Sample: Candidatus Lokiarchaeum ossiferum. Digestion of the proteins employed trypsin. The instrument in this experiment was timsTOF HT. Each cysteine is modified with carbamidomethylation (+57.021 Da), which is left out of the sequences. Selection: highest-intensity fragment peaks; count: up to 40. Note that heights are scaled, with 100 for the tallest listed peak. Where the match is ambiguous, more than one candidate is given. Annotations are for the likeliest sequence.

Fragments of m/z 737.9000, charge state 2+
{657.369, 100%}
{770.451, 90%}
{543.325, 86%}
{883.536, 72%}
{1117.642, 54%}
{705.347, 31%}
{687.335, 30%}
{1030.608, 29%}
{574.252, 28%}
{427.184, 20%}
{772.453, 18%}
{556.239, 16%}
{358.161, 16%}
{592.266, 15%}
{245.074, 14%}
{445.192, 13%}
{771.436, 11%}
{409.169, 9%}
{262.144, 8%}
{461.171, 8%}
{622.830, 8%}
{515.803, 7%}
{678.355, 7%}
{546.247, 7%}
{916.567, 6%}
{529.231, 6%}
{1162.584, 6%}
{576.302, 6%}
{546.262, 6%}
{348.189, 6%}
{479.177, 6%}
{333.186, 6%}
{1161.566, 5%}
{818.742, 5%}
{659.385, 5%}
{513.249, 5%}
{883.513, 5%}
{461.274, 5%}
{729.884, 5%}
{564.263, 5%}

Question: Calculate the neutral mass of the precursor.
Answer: 1473.785 Da, calculated as (m/z − 1.00728) × 2.

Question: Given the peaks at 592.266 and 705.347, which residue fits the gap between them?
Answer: The step is 113.081; leucine or isoleucine (L/I) has residue mass 113.084 and matches it.

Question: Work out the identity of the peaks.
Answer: 245.074 [b2] | 333.186 [y3] | 348.189 [internal ISF] | 358.161 [b3] | 427.184 [b4-H2O] | 445.192 [b4] | 461.274 [internal ISFL] | 515.803 [y9^2] | 543.325 [y5] | 564.263 [a5] | 574.252 [b5-H2O] | 592.266 [b5] | 657.369 [y6] | 687.335 [b6-H2O] | 705.347 [b6] | 770.451 [y7] | 883.536 [y8] | 1030.608 [y9] | 1117.642 [y10]

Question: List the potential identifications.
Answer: EDISFLLNPIASR
Match confidence: confident, 99%

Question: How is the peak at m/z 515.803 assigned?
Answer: That's y9^2 at m/z 515.803, in other words the last 9 residues (FLLNPIASR), charge 2+.